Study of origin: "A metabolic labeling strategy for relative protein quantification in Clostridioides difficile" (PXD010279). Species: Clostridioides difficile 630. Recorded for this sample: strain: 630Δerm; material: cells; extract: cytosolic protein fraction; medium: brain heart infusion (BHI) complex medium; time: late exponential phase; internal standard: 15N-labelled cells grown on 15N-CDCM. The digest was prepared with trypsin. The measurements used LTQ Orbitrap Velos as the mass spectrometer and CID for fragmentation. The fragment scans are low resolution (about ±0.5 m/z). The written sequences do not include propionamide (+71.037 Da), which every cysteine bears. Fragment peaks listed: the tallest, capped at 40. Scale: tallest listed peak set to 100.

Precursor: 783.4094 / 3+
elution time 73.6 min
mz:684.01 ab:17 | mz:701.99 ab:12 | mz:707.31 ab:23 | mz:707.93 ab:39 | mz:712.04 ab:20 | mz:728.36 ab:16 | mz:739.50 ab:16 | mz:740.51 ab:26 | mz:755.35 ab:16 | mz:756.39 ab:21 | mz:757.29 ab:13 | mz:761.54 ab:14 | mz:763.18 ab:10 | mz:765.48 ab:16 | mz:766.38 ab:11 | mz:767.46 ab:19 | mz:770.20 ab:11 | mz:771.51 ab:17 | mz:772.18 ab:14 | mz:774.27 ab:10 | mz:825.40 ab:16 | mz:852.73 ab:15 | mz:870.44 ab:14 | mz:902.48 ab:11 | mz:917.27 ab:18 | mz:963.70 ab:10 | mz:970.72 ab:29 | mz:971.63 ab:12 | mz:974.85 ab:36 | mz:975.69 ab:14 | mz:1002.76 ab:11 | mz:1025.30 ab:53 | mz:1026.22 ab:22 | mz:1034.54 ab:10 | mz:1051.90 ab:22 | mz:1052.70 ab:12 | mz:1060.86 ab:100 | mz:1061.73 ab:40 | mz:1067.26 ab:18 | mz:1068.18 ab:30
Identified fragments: 761.54 y6 | 852.73 y15^2 | 917.27 y16^2 +E | 974.85 y17^2 +D | 1025.30 y18^2 +T | 1060.86 y19^2 +A | 1034.54 b9
ID: DIATDEFNQKPIGTGPFKLEK (very likely)
Error: +0.2 ppm
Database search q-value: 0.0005
Protein: ABC-type transport system, oligopeptide-family extracellular solute-binding protein (oppA, Q18A51)
Position in protein: 178-198
Protein's organism: Clostridioides difficile
Observed mass: 2347.206 Da
Order not fixed by the main ion series: D1-I2, F7-Q9, K10-G15, P16-K21